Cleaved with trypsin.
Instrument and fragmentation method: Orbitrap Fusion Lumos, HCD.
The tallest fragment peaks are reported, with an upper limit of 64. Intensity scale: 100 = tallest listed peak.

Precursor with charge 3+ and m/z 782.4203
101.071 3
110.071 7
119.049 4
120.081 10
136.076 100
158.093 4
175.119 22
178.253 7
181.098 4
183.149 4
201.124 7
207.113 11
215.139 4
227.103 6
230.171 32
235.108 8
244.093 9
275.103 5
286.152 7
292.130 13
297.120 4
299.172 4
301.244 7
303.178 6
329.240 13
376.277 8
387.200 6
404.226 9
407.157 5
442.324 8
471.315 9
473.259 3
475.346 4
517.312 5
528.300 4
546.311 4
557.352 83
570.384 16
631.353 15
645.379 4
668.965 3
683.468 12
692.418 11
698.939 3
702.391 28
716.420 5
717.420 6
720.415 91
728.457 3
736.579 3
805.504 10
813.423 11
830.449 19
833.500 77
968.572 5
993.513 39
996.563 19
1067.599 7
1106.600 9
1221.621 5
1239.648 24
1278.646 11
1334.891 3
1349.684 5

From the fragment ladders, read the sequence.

Given a precursor m/z of 782.4203 and a charge of 3+, the neutral mass equals 2344.239 Da.

y ladder (C-terminus first), start = water + proton (19.018):
y1 175.119: +156.101 = R
y2 303.178: +128.059 = Q
y3 404.226: +101.048 = T
y4 517.312: +113.086 = L/I
y5 631.353: +114.041 = N
y6 702.391: +71.038 = A
y7 830.449: +128.058 = Q
y8 993.513: +163.064 = Y
y9 1106.600: +113.087 = L/I
y10 1221.621: +115.021 = D
y11 1278.646: +57.025 = G
y12 1349.684: +71.038 = A
Difference between MH+ and the last y ion: 995.56 = a gap that this step does not resolve

b-ion ladder, read starting at the N-terminus, from a single proton (1.007):
b1 329.240: +328.233 = V with the terminal +229.16
b2 442.324: +113.084 = L/I
b3 557.352: +115.028 = D
b4 720.415: +163.063 = Y
b5 833.500: +113.085 = L/I
b6 996.563: +163.063 = Y
b7 1067.599: +71.036 = A
b9 1239.648: +172.049 = perhaps D + G (order unknown)

matched_peptide = (+229.16)-VIDYIYAGDIYQANLTQR; calculated_mass = 2344.227 Da. Note that the steps do not separate L from I.

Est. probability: 99%
Peak assignments: Imm-Q = 101.07 | Imm-Y = 136.08 | y1-NH3 = 158.09 | y1 = 175.12 | int YA-CO = 207.11 | int LT = 215.14 | cleaved tag = 230.17 | int YA = 235.11 | int AGD = 244.09 | y2-NH3 = 286.15 | int YQ = 292.13 | int ANL = 299.17 | a1 = 301.24 | y2 = 303.18 | b1 = 329.24 | y3-NH3 = 387.20 | y3 = 404.23 | int YAGD = 407.16 | b2 = 442.32 | y4 = 517.31 | b3 = 557.35 | y5 = 631.35 | a4 = 692.42 | y6 = 702.39 | b4 = 720.42 | a5 = 805.50 | y14++ = 813.42 | y7 = 830.45 | b5 = 833.50 | a6 = 968.57 | y8 = 993.51 | b6 = 996.56 | b7 = 1067.60 | y9 = 1106.60 | y10 = 1221.62 | b9 = 1239.65 | y11 = 1278.65 | y12 = 1349.68